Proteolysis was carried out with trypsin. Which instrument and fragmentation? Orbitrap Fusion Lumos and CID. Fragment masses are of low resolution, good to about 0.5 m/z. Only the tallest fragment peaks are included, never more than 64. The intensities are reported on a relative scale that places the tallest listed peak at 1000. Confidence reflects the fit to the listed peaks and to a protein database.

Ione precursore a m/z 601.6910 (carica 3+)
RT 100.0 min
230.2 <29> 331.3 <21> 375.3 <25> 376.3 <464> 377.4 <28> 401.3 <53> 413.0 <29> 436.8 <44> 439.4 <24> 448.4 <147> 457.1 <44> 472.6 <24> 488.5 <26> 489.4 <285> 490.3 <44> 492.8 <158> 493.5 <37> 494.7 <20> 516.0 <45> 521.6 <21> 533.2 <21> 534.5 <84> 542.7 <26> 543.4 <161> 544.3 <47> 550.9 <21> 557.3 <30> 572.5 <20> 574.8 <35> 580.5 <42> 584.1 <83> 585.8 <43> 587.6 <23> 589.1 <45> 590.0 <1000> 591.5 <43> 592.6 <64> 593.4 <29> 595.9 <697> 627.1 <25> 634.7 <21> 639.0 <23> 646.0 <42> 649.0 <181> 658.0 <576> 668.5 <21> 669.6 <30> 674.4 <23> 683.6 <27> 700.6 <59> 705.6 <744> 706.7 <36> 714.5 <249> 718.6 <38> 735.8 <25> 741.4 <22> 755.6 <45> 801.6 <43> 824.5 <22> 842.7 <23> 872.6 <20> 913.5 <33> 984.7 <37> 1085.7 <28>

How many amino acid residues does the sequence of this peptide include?
Length: 13 residues.

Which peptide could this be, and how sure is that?
[+229.1629]-VPETVSAATQTIK[+229.1629]
Estimated confidence: almost certain
Other candidates: none in contention

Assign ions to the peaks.
376.3	y1
377.4	y1 iso1
448.4	b7-H2O++
489.4	y2
490.3	y2 iso1
492.8	b8++
534.5	b9-H2O++
543.4	b9++
572.5	y3-H2O
595.9	prec-H2O+++
649.0	b11-H2O++
658.0	b11++
700.6	y4-H2O
705.6	b12-H2O++
714.5	b12++
718.6	y4
755.6	b5
913.5	b7
984.7	b8
1085.7	b9

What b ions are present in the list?
b5, b7, b8, b9, b11 and b12.

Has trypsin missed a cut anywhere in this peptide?
None were missed.

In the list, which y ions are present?
y1, y2 and y4.

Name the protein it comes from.
TP53-binding protein 1 (TP53BP1, Q12888), residues 1163 to 1175.